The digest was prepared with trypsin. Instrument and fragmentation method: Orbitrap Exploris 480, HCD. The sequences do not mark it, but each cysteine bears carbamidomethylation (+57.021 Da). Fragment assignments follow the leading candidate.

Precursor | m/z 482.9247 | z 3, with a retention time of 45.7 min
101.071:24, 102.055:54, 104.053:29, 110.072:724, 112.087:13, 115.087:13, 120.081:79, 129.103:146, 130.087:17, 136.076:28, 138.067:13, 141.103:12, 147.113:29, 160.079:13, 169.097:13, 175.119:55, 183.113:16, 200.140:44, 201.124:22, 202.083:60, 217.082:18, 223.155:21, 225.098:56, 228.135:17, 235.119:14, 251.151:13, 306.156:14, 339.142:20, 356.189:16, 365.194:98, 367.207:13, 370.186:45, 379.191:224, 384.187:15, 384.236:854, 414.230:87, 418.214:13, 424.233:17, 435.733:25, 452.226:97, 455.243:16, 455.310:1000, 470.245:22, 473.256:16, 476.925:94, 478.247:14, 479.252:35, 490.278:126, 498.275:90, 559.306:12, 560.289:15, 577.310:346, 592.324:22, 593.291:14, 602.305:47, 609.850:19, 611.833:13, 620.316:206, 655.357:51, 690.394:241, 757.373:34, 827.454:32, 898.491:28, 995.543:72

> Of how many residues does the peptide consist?
13 amino acid residues.

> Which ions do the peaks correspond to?
mz,ion
110.072,Imm-H
112.087,Imm-R-NH3
120.081,Imm-F
141.103,PA-CO internal
169.097,PA internal
175.119,y1
183.113,IS-H2O internal
200.140,NI-CO internal
201.124,IS internal
202.083,SN internal
223.155,HI-CO internal
225.098,b2
228.135,NI internal
251.151,HI internal
306.156,PAH internal
339.142,b3
370.186,b7-H2O++
379.191,b7++
414.230,y7++
424.233,a4
435.733,b8++
452.226,b4
470.245,b9-H2O++
473.256,y4-NH3
476.925,p-H2O+++
479.252,b9++
490.278,y4
498.275,y9++
560.289,y5-NH3
577.310,y5
592.324,a6
602.305,b6-H2O
611.833,y11++
620.316,b6
655.357,y12++
690.394,y6
757.373,b7
827.454,y7
898.491,y8
995.543,y9

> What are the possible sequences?
HSNIPAHISPAFR, 99%

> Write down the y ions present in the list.
y1, y4, y5, y6, y7, y8, y9, y11 and y12.

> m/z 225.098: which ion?
For m/z 225.098, the assignment is b2: the first 2 residues (HS), charge 1+.

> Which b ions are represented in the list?
b2, b3, b4, b6, b7, b8 and b9.

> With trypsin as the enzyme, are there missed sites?
Zero.